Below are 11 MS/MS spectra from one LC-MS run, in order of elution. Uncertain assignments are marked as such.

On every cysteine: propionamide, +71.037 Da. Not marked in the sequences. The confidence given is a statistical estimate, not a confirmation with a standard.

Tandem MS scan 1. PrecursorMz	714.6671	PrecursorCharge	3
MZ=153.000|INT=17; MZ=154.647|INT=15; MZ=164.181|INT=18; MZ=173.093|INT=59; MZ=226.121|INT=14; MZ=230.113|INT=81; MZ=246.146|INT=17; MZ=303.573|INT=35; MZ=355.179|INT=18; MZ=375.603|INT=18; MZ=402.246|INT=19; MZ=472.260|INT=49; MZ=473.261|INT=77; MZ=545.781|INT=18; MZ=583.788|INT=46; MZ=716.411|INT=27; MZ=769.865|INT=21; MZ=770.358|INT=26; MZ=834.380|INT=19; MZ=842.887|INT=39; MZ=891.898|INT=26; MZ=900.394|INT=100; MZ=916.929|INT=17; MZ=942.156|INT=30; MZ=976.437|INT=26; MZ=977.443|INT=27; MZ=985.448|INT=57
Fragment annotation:
* 402.246 = y3 +NIR
* 716.411 = y6 +GKE
* 842.887 = y13++
* 900.394 = y14++ +D
* 985.448 = y16++ +GI
* 173.093 = b2 +TA
* 230.113 = b3 +G
* 583.788 = y9-H2O++
* 769.865 = y12-NH3++
* 834.380 = y13-NH3++
* 891.898 = y14-NH3++
* 976.437 = y16-H2O++
Best hit: TAGIDEQENW(+15.99)HEGKENIR (very weak, 30%)
Measured neutral mass: 2140.979 Da

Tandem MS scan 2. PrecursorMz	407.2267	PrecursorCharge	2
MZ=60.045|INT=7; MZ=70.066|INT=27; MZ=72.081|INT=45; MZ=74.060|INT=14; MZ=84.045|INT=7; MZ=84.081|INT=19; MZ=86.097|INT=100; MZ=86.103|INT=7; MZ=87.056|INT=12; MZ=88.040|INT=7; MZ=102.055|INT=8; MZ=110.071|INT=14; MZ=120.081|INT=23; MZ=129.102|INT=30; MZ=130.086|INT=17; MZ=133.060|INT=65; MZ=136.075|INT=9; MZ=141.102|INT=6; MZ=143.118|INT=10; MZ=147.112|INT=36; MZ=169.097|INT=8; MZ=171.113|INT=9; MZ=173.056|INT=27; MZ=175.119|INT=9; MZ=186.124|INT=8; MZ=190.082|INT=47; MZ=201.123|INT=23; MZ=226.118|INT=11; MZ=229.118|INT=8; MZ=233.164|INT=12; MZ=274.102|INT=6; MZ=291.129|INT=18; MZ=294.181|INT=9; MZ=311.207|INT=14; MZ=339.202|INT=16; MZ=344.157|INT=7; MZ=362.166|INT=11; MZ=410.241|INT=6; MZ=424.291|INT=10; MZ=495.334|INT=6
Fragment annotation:
* 133.060 = y1 +N
* 190.082 = y2 +G
* 291.129 = y3 +T
* 362.166 = y4 +A
* 171.113 = b2 +LG
* 339.202 = b4 +PA
* 173.056 = y2-NH3
* 274.102 = y3-NH3
* 344.157 = y4-H2O
* 143.118 = a2
* 311.207 = a4
* 141.102 = PA-CO internal
* 169.097 = PA internal
* 226.118 = GPA internal
* 70.066 = immonium P
* 74.060 = immonium T
* 86.097 = immonium L/I
* 87.056 = immonium N
Best hit: LGPALATGN (very strong, 99%)
Chemical formula: C35H60N10O12 | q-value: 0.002 | Protein's organism: Bos taurus | Measured neutral mass: 812.439 Da

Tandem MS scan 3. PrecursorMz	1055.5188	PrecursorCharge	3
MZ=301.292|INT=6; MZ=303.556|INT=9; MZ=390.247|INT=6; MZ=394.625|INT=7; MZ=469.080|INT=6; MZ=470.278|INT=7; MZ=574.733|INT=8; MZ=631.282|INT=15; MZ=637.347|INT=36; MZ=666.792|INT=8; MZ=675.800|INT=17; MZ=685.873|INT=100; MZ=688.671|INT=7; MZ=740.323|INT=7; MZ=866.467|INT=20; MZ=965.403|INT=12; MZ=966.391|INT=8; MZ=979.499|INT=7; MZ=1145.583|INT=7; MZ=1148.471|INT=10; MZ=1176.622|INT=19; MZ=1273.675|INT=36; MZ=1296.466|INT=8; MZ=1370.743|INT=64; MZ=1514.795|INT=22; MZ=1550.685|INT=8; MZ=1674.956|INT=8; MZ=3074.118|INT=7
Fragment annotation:
* 470.278 = y4
* 866.467 = y8
* 1176.622 = y12
* 1273.675 = y13 +P
* 637.347 = y13++
* 1370.743 = y14 +P
* 685.873 = y14++
* 1514.795 = y16 +GS
* 965.403 = b10
* 1550.685 = b17
* 1148.471 = b13-H2O
Best hit: SPGAFDM(+15.99)SGVGGSLAEAVGSPPPAAAPTPTPPTR at M+1 (weak, 50%); or SP(+15.99)GAFDMSGVGGSLAEAVGSPPPAAAPTPTPPTR at M+1 (very weak, 10%)
Measured neutral mass: 3163.535 Da (M+1 peak)

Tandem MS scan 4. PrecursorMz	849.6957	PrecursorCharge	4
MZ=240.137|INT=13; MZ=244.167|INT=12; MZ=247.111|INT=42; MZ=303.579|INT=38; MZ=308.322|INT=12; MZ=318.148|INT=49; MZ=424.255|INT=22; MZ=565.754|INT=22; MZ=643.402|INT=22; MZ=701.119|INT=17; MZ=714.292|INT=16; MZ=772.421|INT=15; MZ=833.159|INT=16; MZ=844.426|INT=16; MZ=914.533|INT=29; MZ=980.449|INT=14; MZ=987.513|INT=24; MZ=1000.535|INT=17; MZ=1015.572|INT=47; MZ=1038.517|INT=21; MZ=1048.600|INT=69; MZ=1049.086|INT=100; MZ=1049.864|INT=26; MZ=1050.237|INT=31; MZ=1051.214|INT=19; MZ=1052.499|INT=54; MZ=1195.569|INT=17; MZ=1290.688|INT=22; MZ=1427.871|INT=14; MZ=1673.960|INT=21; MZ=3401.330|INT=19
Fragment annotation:
* 643.402 = y5
* 914.533 = y8 +GDV
* 1015.572 = y9 +T
* 1290.688 = y11 +FQ
* 1048.600 = y19++
* 247.111 = b2 +M(+15.99)V
* 318.148 = b3 +A
* 565.754 = b10++
* 424.255 = PPTK internal
Best hit: M(+15.99)VAVQNYHGNPAPPTKPALTFQTGDVIELLR at M+2 (strong, 85%)
Chemical formula: C152H241N41O45S | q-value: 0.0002 | Protein's organism: Bos taurus | Measured neutral mass: 3394.754 Da (M+2 peak)

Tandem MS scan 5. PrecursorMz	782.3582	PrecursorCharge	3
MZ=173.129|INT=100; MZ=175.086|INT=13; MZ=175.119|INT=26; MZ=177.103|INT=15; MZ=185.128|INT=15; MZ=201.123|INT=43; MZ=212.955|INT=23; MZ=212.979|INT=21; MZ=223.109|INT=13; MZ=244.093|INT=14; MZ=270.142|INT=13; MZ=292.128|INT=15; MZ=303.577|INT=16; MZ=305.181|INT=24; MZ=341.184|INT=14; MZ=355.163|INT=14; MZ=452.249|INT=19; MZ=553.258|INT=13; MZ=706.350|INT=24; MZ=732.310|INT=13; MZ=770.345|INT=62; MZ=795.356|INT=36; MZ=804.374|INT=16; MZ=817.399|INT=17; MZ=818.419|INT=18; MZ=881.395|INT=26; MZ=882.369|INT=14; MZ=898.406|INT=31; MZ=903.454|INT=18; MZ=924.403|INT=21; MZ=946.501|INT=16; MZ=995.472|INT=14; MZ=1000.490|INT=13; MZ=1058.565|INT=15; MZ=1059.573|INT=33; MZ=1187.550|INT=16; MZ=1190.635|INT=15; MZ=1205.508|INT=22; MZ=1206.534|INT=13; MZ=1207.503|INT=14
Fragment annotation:
* 305.181 = y3 +GTK
* 452.249 = y4 +F
* 770.345 = y7 +GNM(+15.99)
* 898.406 = y8 +Q
* 201.123 = b2 +SI
* 706.350 = y7-CH4SO
* 270.142 = b3-H2O
* 341.184 = b4-H2O
* 732.310 = b7-NH3
* 173.129 = a2
* 244.093 = NE internal
* 292.128 = YQ internal
Best hit: SISANEFLEFGSYQGNM(+15.99)FGTK at M+2 (moderate, 80%); or SISAN(+0.98)EFLEFGSYQGNM(+15.99)FGTK at M+1 (very weak, 10%)
Protein's organism: Bos taurus | Measured neutral mass: 2344.053 Da (M+2 peak)

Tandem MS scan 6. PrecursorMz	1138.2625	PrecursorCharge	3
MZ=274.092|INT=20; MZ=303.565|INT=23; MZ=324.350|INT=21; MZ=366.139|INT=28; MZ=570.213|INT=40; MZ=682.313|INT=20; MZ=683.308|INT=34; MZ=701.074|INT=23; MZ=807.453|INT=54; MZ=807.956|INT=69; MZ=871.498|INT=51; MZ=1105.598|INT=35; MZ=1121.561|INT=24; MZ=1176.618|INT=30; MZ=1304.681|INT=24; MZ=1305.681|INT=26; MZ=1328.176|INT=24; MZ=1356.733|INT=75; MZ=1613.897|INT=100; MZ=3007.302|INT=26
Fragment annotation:
* 871.498 = y8
* 1105.598 = y10 +SF
* 1304.681 = y12 +QA
* 1613.897 = y15 +PLV
* 807.453 = y15++
* 1356.733 = y27++
* 570.213 = b5-NH3
* 682.313 = b6-H2O
* 807.956 = y15++ M+1
* 1305.681 = y12 M+1
Best hit: QESNQIGPEGGILSSTTVPLVQASFPEGALTKR at M+1 (weak, 60%)
Measured neutral mass: 3411.766 Da (M+1 peak)

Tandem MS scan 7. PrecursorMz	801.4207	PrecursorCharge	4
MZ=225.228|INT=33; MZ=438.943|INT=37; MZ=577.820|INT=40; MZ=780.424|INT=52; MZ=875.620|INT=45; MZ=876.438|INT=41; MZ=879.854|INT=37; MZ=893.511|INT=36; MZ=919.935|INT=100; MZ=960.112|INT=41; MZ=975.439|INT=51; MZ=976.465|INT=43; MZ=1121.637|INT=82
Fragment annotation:
* 876.438 = y16++
* 919.935 = y17++ +S
* 893.511 = b8
* 1121.637 = b10 +LD
* 975.439 = y18-NH3++
Best hit: IYPHGLVLLDLQSYDGDAQGKEVDSLLNK at M+2 (weak, 60%)
Measured neutral mass: 3201.654 Da (M+2 peak)

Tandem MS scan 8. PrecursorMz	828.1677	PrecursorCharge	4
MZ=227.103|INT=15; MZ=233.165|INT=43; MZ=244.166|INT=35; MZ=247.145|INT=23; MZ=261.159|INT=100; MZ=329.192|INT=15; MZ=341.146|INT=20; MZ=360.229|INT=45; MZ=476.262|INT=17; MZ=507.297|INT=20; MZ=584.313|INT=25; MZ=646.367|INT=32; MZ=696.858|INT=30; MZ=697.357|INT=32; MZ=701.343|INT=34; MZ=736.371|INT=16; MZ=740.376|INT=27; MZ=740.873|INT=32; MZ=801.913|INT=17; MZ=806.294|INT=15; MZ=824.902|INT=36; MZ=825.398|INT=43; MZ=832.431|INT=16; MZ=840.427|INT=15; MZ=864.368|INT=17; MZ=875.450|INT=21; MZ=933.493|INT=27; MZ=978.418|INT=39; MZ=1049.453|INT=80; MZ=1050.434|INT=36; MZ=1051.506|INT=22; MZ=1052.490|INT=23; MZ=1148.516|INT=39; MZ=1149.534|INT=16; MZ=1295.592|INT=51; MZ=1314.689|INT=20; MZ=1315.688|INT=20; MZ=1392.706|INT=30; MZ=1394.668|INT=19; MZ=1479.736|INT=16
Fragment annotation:
* 875.450 = y6
* 1392.706 = y11
* 696.858 = y11++
* 1479.736 = y12 +S
* 740.376 = y12++
* 840.427 = y14++ +TV
* 697.357 = y11++ M+1
* 740.873 = y12++ M+1
Best hit: DVPLTIKDPAVGFM(+15.99)ETVSPGYSIHTYLWR at M+1 (weak, 60%)
Measured neutral mass: 3308.642 Da (M+1 peak)

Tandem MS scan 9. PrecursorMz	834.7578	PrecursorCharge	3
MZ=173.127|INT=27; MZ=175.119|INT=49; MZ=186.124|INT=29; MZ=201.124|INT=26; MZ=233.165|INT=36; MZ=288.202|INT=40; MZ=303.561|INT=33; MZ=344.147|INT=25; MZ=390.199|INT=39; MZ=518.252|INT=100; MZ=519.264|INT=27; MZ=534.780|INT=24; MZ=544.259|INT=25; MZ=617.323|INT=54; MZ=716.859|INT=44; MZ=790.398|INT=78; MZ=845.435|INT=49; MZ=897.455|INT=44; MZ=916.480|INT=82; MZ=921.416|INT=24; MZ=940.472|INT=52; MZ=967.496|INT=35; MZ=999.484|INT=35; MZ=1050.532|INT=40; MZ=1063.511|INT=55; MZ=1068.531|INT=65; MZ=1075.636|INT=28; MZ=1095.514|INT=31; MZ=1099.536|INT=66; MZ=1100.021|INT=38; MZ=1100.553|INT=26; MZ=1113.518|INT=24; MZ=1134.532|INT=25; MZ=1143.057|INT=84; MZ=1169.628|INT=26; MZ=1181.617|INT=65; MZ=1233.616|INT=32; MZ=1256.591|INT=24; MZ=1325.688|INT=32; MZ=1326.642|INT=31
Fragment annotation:
* 390.199 = y3 +NEK
* 518.252 = y5 +GA
* 617.323 = y6 +V
* 845.435 = y8 +DI
* 916.480 = y9 +A
* 1063.511 = y10 +M(+15.99)
* 1233.616 = y12 +GL
* 967.496 = b8
* 1068.531 = b9 +T
* 534.780 = b9++
* 1181.617 = b10 +I
* 1325.688 = b12 +SG
* 1050.532 = b9-H2O
* 173.127 = IS-CO internal
* 201.124 = IS internal
Best hit: RPWIIGDETISGLM(+15.99)ADIVGANEK at M+1 (very strong, 99%)
Chemical formula: C109H177N29O36S | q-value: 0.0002 | Protein's organism: Bos taurus | Measured neutral mass: 2501.252 Da (M+1 peak)

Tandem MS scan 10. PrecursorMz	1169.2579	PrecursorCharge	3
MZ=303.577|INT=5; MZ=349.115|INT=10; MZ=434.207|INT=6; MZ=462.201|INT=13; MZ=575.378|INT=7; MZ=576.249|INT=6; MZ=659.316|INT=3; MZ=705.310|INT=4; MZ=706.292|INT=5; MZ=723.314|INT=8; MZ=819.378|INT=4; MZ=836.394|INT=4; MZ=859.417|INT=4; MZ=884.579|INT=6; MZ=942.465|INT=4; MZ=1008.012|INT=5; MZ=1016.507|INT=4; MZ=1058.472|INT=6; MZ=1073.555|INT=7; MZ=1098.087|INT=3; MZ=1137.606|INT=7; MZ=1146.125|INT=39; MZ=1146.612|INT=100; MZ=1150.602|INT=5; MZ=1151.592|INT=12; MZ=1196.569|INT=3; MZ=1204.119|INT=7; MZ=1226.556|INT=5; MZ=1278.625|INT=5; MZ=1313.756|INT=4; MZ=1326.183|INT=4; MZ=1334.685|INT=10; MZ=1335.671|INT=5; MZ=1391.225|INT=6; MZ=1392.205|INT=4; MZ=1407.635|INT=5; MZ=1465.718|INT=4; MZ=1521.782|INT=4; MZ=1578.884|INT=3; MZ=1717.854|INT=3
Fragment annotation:
* 575.378 = y5
* 884.579 = y8 +PLV
* 1313.756 = y11 +HYE
* 1098.087 = y18++
* 1146.612 = y19++ +P
* 1204.119 = y20++ +D
* 1334.685 = y22++ +NF
* 1391.225 = y23++ +L
* 1521.782 = y25++ +NF
* 349.115 = b3 +M(+15.99)SN
* 462.201 = b4 +I
* 576.249 = b5 +N
* 723.314 = b6 +F
* 836.394 = b7 +L
* 1137.606 = y19-H2O++
* 1326.183 = y22-NH3++
* 659.316 = b6-CH4SO
* 705.310 = b6-H2O
* 706.292 = b6-NH3
* 819.378 = b7-NH3
* 434.207 = a4
Best hit: M(+15.99)SNINFLNFDPPIEEFHQ(+0.98)HYEPLVTTLIK at M+2 (weak, 55%); or M(+15.99)SNINFLNFDPPIEEFHQHYEPLVTTLIK at M+3 (very weak, 20%); or M(+15.99)SNINFLN(+0.98)FDPPIEEFHQHYEPLVTTLIK at M+2 (very weak, 15%)
Protein's organism: Bos taurus | Measured neutral mass: 3504.752 Da (M+2 peak)

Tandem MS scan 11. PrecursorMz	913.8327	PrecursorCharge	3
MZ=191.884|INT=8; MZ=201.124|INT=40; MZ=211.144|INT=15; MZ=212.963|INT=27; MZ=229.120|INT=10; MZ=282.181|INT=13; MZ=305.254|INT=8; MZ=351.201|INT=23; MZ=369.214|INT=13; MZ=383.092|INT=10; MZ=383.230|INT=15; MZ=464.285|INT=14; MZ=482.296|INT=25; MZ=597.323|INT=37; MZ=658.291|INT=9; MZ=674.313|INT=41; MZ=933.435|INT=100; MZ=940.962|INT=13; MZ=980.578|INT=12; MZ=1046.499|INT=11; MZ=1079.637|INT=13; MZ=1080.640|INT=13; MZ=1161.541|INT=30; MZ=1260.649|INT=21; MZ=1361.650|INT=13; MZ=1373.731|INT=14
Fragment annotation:
* 933.435 = y8
* 1046.499 = y9 +I
* 1161.541 = y10 +D
* 1361.650 = y12 +SI
* 201.124 = b2 +SI
* 674.313 = y5-H2O
* 383.230 = b4-H2O
* 482.296 = b5-H2O
* 980.578 = b10-H2O
* 1079.637 = b11-H2O
* 1080.640 = b11-NH3
* 211.144 = PI internal
* 229.120 = ID internal
* 282.181 = PIA internal
* 369.214 = PIAS internal
* 597.323 = PIASID internal
Best hit: SILSVLNGLTVPIASIDIPSGW(+15.99)DVEK (very weak, 35%)
Measured neutral mass: 2738.476 Da

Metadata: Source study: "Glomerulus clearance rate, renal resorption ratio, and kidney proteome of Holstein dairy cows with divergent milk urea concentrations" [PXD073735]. The specimen is from Bos taurus. Recorded for this sample: strain: German Holstein; material: kidney cortex and medulla; medium: total mixed ration, 15% crude protein. For digestion, trypsin was used. The instrument in this experiment was Q Exactive HF.